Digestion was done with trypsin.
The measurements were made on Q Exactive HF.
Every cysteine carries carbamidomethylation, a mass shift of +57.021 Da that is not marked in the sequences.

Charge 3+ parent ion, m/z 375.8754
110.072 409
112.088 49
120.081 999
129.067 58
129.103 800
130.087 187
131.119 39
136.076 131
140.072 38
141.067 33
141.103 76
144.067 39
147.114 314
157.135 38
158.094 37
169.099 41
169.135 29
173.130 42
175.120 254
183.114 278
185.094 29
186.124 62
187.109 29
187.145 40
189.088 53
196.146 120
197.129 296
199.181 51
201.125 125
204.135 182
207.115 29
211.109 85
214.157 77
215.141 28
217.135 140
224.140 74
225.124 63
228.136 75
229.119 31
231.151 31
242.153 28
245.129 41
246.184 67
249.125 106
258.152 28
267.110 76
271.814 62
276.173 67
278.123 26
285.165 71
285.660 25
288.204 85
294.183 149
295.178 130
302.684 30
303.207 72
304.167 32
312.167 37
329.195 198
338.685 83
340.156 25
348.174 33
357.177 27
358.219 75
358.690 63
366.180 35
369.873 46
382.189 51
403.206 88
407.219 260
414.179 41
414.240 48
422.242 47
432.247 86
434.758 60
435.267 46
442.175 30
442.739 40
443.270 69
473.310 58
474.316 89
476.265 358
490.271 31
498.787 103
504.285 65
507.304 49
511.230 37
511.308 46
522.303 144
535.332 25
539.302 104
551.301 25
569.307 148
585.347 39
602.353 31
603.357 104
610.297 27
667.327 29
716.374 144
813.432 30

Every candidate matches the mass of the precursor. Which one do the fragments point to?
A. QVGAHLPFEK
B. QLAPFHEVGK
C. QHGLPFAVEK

B, QLAPFHEVGK.

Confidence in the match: 0.99
Annotation: {"120.081": "imm F", "129.103": "y1-H2O", "110.072": "imm H", "147.114": "y1", "407.219": "y7 2+", "130.087": "y1-NH3", "204.135": "y2", "569.307": "y5", "716.374": "y6", "295.178": "b3-H2O", "539.302": "b5-H2O", "403.206": "b7-H2O 2+", "432.247": "y4", "338.685": "b6-H2O 2+", "214.157": "a2", "224.140": "b2-H2O", "303.207": "y3", "358.690": "y6 2+", "225.124": "b2-NH3", "271.814": "y7 3+", "186.124": "y2-H2O", "382.189": "int PFH", "414.240": "y4-H2O", "369.873": "p-H2O 3+", "414.179": "int FHE", "442.739": "y8 2+", "511.230": "int PFHE", "366.180": "int HEV", "490.271": "y9-H2O 2+", "813.432": "y7", "187.109": "y2-NH3", "667.327": "int PFHEVG", "242.153": "b2", "551.301": "y5-H2O"}